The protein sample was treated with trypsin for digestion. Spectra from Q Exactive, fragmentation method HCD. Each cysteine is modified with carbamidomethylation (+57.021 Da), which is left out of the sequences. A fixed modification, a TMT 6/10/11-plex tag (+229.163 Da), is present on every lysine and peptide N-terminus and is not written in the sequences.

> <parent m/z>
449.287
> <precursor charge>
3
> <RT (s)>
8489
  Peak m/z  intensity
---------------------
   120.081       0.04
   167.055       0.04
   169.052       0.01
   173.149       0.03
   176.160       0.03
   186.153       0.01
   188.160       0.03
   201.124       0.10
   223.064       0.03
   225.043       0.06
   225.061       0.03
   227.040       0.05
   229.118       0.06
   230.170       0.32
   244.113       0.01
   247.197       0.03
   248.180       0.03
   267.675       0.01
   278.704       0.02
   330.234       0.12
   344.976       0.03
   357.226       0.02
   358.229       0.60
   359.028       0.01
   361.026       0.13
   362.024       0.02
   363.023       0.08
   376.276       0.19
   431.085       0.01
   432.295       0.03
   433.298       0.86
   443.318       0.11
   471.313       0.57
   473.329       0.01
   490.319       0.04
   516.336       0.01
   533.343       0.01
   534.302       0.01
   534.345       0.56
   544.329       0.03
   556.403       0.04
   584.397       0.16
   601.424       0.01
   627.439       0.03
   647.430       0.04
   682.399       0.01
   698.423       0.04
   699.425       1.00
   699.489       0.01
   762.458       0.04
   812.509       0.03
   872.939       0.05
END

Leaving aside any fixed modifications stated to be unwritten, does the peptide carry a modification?
None.

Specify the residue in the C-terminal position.
It is lysine (K).

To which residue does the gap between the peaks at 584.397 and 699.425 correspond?
Delta = 115.028; match: aspartate (D) (residue mass 115.027).

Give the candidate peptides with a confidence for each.
QLIDITGK, near certain, 99%

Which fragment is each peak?
201.12 internal ID-28
229.12 internal ID
230.17 whole tag
267.68 y(3)^2+
330.23 a(1)
358.23 b(1)
376.28 y(1)
433.30 y(2)
443.32 a(2)
471.31 b(2)
516.34 y(3)-18
534.35 y(3)
556.40 a(3)
584.40 b(3)
647.43 y(4)
682.40 b(4)-17
699.43 b(4)
762.46 y(5)
812.51 b(5)